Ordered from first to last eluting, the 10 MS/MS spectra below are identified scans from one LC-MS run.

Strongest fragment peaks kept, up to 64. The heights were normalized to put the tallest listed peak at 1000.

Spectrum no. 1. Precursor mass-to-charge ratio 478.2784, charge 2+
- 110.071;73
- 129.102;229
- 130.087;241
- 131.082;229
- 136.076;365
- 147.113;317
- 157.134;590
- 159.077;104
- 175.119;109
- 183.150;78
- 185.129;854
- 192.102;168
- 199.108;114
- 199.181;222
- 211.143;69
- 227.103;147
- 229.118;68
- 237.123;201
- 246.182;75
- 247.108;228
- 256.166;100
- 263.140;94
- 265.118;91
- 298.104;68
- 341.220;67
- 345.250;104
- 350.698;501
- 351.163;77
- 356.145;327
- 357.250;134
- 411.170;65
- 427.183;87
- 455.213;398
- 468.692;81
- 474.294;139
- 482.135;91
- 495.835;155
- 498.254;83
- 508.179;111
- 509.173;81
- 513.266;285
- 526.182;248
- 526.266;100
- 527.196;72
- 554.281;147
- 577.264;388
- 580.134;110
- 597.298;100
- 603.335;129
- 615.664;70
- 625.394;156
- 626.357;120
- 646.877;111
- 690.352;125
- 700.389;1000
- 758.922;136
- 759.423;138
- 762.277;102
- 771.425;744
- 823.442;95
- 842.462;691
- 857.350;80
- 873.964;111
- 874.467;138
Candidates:
1) IAAPEEVVK - high
Precursor error: +3.8 ppm
Precursor neutral mass: 954.542 Da
Fragment matches:
y6 700.389
b2 185.129
y7 771.425
y8 842.462
a2 157.134
y6(2+) 350.698
internal-PEEV 455.213
internal-PEE 356.145
y1 147.113
y1-17 130.087
y1-18 129.102
internal-PE 227.103
internal-PEEVV 554.281
y4 474.294
y5 603.335
internal-PE-28 199.108
y3 345.250
b3 256.166
internal-APEE 427.183
y2 246.182
internal-EV 229.118

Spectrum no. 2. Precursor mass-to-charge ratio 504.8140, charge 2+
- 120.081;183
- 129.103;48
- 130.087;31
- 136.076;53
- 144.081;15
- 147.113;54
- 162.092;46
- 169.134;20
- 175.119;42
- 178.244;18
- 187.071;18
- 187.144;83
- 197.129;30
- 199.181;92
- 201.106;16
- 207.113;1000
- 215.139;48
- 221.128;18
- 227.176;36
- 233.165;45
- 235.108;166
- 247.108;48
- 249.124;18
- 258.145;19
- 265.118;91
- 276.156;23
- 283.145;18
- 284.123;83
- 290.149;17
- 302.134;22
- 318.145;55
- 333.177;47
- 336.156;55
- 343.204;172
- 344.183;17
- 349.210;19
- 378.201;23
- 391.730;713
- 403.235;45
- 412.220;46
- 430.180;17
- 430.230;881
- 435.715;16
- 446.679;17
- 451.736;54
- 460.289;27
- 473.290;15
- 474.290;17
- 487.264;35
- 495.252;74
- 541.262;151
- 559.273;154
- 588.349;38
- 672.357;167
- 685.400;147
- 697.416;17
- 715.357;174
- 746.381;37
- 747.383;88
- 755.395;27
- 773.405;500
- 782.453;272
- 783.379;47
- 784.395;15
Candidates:
1) ILPPQVVSR - high
Precursor error: +0.7 ppm
Precursor neutral mass: 1007.613 Da
Fragment matches:
y7(2+) 391.730
y7 782.453
y6(2+) 343.204
y6 685.400
a2 199.181
y1 175.119
y5 588.349
b2 227.176
y4 460.289
Probable second peptide in the scan: SFTLEPGEK [z=2] - y1 147.113, b2 235.108, y2 276.156, y3 333.177, b3 336.156, y4 430.230, y5 559.273, y6 672.357, y7 773.405

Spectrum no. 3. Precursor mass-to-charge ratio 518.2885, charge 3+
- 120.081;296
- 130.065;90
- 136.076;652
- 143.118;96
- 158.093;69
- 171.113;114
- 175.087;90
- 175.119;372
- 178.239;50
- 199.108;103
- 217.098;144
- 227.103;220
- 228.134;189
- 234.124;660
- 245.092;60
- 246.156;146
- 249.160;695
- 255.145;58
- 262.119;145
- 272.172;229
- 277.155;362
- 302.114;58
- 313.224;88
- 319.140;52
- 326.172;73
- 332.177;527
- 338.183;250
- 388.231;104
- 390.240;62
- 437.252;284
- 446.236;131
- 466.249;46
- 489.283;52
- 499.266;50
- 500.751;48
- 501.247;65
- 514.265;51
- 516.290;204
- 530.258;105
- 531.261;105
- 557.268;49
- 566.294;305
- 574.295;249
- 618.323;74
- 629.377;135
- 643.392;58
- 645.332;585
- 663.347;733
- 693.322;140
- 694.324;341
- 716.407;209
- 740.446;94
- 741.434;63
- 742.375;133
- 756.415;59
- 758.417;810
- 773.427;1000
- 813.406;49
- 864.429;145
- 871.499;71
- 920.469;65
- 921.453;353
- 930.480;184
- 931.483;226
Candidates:
1) REEVVEAPGQLAVR - fairly high
Precursor error: +4.4 ppm
Precursor neutral mass: 1551.844 Da
Fragment matches:
y1 175.119
b6 742.375
y7 740.446
y1-17 158.093
y6 643.392
b4 514.265
b7 813.406
Probable second peptide in the scan: YLLAQAEAR [z=2] - y2 246.156, b2 277.155, b3 390.240, y4 446.236, y5 574.295, y6 645.332, y7 758.417, y8 871.499

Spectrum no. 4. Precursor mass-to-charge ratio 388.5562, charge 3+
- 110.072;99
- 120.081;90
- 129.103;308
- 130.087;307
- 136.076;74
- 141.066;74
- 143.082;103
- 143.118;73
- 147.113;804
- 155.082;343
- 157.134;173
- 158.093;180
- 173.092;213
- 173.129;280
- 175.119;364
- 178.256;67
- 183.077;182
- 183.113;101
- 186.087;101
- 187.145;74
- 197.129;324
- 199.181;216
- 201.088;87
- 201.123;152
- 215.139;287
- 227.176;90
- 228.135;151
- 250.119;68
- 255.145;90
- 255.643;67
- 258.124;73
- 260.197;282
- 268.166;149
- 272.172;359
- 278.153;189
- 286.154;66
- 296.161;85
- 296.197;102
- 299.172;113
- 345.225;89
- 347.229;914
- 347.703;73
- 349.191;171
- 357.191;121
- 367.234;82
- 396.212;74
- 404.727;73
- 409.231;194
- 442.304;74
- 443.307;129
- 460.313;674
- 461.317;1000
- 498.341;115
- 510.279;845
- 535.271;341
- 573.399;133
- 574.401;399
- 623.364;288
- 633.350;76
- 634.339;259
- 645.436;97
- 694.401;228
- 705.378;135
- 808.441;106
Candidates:
1) ELLNAITHPR - high
Precursor error: +0.8 ppm
Precursor neutral mass: 1162.647 Da
Fragment matches:
y4 510.279
y1 175.119
y2 272.172
y5 623.364
a2 215.139
y6 694.401
y3 409.231
y1-17 158.093
internal-LNA 299.172
y7 808.441
Imm-H 110.072
y2-17 255.145
y7-17(2+) 396.212
y6(2+) 347.703
y7(2+) 404.727
y4(2+) 255.643
Probable second peptide in the scan: AAVWAMK [z=2] - b2 143.082, y1 147.113, y2 278.153, y3 349.191, y4 535.271, y5 634.339, y6 705.378

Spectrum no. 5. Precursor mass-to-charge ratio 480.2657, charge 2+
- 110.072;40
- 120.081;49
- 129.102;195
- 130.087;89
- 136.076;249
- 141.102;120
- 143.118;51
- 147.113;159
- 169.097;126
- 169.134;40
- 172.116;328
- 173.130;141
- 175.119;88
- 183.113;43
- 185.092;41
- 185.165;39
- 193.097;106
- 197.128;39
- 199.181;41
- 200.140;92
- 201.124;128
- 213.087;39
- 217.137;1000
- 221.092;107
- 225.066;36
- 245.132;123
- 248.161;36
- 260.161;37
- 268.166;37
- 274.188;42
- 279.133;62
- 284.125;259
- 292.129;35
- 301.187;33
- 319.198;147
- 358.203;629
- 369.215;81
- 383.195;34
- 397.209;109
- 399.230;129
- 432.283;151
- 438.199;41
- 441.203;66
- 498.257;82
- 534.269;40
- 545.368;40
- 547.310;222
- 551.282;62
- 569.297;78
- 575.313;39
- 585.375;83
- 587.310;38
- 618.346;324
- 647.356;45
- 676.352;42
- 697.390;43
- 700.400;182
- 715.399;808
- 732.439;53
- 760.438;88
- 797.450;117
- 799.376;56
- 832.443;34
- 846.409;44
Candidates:
1) MLPADLTAK - high
Precursor error: +1.1 ppm
Precursor neutral mass: 958.517 Da
Fragment matches:
a2 217.137
y7 715.399
y7(2+) 358.203
y6 618.346
internal-PAD 284.125
y5 547.310
y1-18 129.102
y1 147.113
y4 432.283
y3 319.198
y2-17 201.124
internal-PA 169.097
b2 245.132
internal-PA-28 141.102
internal-LPAD 397.209
y2-18 200.140
y1-17 130.087
internal-PADLT 498.257
internal-PADLTA 569.297
y7-18 697.390
y3-18 301.187

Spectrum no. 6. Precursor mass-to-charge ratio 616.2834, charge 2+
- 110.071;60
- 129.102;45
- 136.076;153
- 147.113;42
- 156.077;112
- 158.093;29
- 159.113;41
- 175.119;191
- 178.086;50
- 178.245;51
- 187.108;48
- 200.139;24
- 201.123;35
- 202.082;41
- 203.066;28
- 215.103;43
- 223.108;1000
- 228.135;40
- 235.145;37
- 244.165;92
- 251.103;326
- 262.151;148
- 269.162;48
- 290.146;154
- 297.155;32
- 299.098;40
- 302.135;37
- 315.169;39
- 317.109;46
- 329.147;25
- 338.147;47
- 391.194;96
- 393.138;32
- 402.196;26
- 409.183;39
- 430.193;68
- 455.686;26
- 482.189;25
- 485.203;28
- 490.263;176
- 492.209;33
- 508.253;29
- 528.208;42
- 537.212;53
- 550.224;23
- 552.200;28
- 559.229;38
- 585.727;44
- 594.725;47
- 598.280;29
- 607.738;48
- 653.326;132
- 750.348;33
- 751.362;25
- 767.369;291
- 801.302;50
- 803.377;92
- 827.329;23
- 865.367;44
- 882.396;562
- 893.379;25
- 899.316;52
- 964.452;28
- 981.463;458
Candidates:
1) SYVDNYVESR - high
Precursor error: +0.5 ppm
Precursor neutral mass: 1230.552 Da
Fragment matches:
a2 223.108
y7 882.396
y8 981.463
b2 251.103
y6 767.369
y1 175.119
y4 490.263
Imm-Y 136.076
y2 262.151
y5 653.326
y3 391.194
internal-VD-28 187.108
y7-17 865.367
internal-VD 215.103
y6-17 750.348
internal-YVDN 492.209
internal-DNY 393.138
y1-17 158.093
internal-VDN 329.147

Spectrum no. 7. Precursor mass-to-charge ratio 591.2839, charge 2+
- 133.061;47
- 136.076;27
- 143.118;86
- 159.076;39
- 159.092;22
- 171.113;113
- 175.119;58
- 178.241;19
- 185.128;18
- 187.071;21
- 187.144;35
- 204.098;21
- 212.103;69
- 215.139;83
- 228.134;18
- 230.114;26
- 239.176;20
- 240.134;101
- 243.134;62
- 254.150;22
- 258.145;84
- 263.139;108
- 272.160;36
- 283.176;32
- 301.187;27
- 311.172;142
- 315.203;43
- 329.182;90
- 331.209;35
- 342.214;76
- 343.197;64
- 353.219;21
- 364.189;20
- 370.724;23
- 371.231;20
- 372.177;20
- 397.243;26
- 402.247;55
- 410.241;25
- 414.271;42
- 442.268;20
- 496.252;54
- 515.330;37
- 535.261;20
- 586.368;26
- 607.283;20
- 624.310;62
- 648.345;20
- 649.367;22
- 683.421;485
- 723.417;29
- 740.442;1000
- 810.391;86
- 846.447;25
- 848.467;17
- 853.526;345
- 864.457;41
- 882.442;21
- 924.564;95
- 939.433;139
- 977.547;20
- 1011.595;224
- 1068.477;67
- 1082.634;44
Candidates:
1) IEEWQSSFR - fairly high
Precursor error: +1.7 ppm
Species: Moorella thermoacetica
Precursor neutral mass: 1180.553 Da
Fragment matches:
y7 939.433
y6 810.391
a2 215.139
y8 1068.477
b2 243.134
y5 624.310
y1 175.119
y4 496.252
Imm-W 159.092
b3 372.177
y5-17 607.283
Probable second peptide in the scan: VASALGPALAGVR [z=2] - b2 171.113, b3 258.145, b4 329.182, y3 331.209, y4 402.247, b5 442.268, y5 515.330, y6 586.368, y7 683.421, y8 740.442, y9 853.526, y10 924.564, y11 1011.595, y12 1082.634

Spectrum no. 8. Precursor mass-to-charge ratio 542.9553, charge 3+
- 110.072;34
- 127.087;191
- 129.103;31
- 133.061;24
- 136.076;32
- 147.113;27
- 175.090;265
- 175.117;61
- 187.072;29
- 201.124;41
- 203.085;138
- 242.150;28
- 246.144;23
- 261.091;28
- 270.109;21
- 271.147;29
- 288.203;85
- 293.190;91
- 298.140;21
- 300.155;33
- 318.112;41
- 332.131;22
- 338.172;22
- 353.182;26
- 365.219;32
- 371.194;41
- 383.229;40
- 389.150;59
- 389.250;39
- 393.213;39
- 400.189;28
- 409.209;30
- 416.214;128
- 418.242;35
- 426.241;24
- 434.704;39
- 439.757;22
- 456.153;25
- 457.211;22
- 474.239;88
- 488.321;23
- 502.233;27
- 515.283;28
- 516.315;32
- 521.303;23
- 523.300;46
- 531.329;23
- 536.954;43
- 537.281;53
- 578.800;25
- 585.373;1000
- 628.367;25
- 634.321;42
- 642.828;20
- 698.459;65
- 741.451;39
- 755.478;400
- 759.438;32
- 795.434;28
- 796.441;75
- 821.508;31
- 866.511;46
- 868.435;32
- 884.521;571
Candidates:
1) QTIQDYHLLVPGDK - fairly high
Precursor error: +1.7 ppm
Species: Moorella thermoacetica
Precursor neutral mass: 1625.844 Da
Fragment matches:
y4 416.214
prec-17(3+) 537.281
prec-18(3+) 536.954
y11-17(2+) 634.321
y7 741.451
b7-18(2+) 434.704
Imm-H 110.072
Imm-Y 136.076
y1-18 129.103
y5 515.283
y1 147.113
y10(2+) 578.800
y6 628.367
y8(2+) 439.757
y11(2+) 642.828
Probable second peptide in the scan: AMEGLPVTIR [z=2] - y1 175.117, b2 203.085, y2 288.203, b4 389.150, y3 389.250, y4 488.321, b5 502.233, y5 585.373, y6 698.459, y7 755.478, y8 884.521

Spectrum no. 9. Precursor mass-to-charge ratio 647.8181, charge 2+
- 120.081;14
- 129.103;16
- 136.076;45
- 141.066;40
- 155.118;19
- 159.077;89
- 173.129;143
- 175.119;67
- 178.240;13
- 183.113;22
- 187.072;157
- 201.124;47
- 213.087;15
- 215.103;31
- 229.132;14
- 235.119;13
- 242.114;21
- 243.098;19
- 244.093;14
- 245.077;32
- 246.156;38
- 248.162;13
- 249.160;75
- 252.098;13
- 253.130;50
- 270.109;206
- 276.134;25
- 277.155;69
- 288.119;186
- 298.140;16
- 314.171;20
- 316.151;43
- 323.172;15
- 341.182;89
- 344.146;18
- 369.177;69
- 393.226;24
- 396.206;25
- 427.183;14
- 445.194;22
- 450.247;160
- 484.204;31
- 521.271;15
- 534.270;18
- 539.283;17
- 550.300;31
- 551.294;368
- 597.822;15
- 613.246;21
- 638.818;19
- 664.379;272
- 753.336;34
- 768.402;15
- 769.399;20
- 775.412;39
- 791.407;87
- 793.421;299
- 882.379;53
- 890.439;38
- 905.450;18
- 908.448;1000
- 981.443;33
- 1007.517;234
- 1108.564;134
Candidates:
1) GETVDEITGFAR - high
Precursor error: +1.2 ppm
Species: Neomoorella thermoacetica
Precursor neutral mass: 1293.622 Da
Fragment matches:
y8 908.448
y5 551.294
y7 793.421
y6 664.379
y9 1007.517
b3-18 270.109
b3 288.119
y4 450.247
b2 187.072
internal-TV-28 173.129
y10 1108.564
a2 159.077
b4-18 369.177
y1 175.119
internal-TV 201.124
internal-TVD 316.151
y7-18 775.412
y2 246.156
y8-18 890.439
internal-DE 245.077
internal-VD 215.103
b5-18 484.204
internal-GFA 276.134
y3 393.226
internal-TV-18 183.113
internal-ETVD 445.194
b6-18 613.246
prec-18(2+) 638.818
internal-VDE 344.146
y5-17 534.270
internal-TVD-18 298.140
Imm-F 120.081
y2-17 229.132

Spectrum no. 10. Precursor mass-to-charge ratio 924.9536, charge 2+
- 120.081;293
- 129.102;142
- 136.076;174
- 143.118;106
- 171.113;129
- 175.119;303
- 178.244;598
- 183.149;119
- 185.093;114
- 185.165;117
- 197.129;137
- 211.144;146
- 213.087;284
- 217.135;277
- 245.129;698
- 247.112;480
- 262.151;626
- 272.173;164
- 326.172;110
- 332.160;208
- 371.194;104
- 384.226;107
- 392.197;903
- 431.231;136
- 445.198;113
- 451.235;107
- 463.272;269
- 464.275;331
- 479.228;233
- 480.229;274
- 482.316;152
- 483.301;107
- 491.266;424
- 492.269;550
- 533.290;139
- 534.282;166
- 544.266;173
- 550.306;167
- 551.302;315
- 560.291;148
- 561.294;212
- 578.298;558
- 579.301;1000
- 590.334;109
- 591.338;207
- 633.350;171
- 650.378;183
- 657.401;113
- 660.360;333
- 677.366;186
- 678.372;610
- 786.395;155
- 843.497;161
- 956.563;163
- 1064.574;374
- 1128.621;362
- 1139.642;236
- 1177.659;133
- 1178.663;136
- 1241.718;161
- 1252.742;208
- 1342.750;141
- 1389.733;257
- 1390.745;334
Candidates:
1) M(ox)PDM(ox)TLGDLWAGVAALR - fairly high
Precursor error: +0.9 ppm
Precursor neutral mass: 1847.893 Da
Fragment matches:
y11 1128.621
y1 175.119
y9 956.563
y8 843.497
y12 1241.718
y13 1342.750
y7 657.401

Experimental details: Sampled organism(s): Moorella thermoacetica ATCC 39073. The sample: strain: ATCC 39073. The sample was digested using trypsin. Instrument = Orbitrap Fusion Lumos; fragmentation = HCD.